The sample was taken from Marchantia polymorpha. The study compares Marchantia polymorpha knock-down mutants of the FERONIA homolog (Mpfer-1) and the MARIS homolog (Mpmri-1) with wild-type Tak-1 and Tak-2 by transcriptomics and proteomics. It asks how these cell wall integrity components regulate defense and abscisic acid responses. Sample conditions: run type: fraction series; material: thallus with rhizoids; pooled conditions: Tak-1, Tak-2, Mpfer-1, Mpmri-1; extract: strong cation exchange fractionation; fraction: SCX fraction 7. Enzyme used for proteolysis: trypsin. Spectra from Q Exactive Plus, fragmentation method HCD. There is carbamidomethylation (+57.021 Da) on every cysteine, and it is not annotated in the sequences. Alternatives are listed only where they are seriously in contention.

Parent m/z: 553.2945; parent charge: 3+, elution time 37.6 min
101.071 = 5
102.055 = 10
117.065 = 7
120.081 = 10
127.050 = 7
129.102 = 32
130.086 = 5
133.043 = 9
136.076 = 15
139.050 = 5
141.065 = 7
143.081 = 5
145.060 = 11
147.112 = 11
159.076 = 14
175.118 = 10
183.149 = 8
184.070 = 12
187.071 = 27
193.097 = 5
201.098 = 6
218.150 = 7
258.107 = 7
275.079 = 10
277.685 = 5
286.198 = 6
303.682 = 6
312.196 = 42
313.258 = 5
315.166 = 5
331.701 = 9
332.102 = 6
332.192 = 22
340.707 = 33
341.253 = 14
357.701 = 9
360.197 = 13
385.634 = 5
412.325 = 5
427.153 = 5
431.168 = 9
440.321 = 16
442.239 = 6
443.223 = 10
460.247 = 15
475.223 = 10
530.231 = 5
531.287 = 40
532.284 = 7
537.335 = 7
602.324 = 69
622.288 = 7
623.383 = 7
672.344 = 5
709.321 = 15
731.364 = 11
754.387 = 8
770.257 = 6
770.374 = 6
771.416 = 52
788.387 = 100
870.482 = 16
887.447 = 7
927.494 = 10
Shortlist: {"KIVVNCGVGEAAQNAK": "99%"}
Modifications: only the fixed ones
Chemical formula: C69H120N22O23S
Calculated mass: 1656.8617 Da
Explained intensity: 68%
Backbone bonds with an ion: 13 of 15
Species: Marchantia polymorpha
Neutral mass: 1656.862 Da
Annotated peaks: [(101.071, "imm(Q)"), (102.055, "imm(E)"), (129.102, "y1-H2O"), (130.086, "y1-NH3"), (133.043, "imm(C(cam))"), (143.081, "int. AA"), (147.112, "y1"), (159.076, "int. GE-CO"), (187.071, "int. GE"), (218.150, "y2"), (258.107, "int. GEA"), (275.079, "int. NC"), (277.685, "b5^2"), (313.258, "a3"), (315.166, "y3-NH3"), (332.102, "int. NCG"), (332.192, "y3"), (341.253, "b3"), (357.701, "b6^2"), (412.325, "a4"), (431.168, "int. VNCG"), (440.321, "b4"), (442.239, "y4-H2O"), (443.223, "y4-NH3"), (460.247, "y4"), (531.287, "y5"), (537.335, "b5-NH3"), (602.324, "y6"), (731.364, "y7"), (754.387, "b7-NH3"), (770.374, "y8-H2O"), (771.416, "b7"), (788.387, "y8"), (870.482, "b8"), (887.447, "y9"), (927.494, "b9")]